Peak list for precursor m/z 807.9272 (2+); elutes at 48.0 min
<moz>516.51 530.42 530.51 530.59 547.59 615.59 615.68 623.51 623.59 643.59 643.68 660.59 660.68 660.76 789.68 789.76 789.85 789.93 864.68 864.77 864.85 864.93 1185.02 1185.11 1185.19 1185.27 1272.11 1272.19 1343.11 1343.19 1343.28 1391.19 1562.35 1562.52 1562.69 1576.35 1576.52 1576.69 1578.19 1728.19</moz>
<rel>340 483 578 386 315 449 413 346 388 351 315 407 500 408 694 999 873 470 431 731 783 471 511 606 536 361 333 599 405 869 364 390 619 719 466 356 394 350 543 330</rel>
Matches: {"SHGEVLKPETINYK": "35%"}
Identified fragments: 864.85 y7+, 1391.19 y12+, 623.59 b6+

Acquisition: Species in the dataset: Mycoplasmoides genitalium G37 and Mycoplasma mycoides subsp. capri str. GM12. The peptides come from proteins digested with trypsin. Note that the instrument was LTQ Orbitrap Velos Pro. Fragments were measured at unit resolution, so match them within 0.5 m/z.